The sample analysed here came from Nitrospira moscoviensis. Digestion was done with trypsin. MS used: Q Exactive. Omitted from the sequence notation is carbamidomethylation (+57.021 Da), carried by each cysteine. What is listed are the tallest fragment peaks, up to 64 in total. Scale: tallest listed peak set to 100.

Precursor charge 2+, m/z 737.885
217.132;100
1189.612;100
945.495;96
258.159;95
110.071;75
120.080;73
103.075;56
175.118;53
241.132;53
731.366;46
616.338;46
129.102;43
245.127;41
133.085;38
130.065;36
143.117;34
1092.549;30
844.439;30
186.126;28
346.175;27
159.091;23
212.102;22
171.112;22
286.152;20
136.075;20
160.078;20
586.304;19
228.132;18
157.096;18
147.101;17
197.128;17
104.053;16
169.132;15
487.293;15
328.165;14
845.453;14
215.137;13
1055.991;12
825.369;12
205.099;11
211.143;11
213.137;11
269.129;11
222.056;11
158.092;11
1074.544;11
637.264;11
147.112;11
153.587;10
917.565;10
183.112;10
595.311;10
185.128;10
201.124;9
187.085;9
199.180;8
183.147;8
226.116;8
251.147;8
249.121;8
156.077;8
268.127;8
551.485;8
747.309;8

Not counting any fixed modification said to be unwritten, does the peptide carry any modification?
No reportable modification.

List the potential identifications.
WVPFTIDEQALR [near certain]

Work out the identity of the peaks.
y1 = 175.118; y4 = 487.293; y5 = 616.338; y6 = 731.366; y7 = 844.439; y8 = 945.495; y9 = 1092.549; y10 = 1189.612; y10^2 = 595.311; b2 = 286.152; y1-NH3 = 158.092; y9-H2O = 1074.544; y10-H2O^2 = 586.304; a2 = 258.159; VP-CO internal = 169.132; AL internal = 185.128; VP internal = 197.128; TI internal = 215.137; PF-CO internal = 217.132; PF internal = 245.127; FT internal = 249.121; PFT-H2O internal = 328.165; PFT internal = 346.175; imm(F) = 120.080; imm(W) = 159.091

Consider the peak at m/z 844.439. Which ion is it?
m/z 844.439 = y7; the last 7 residues (IDEQALR), charge 1+.

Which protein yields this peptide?
Methylaspartate mutase (NITMOv2_3302, A0A0K2GFF6), residues 345 to 356.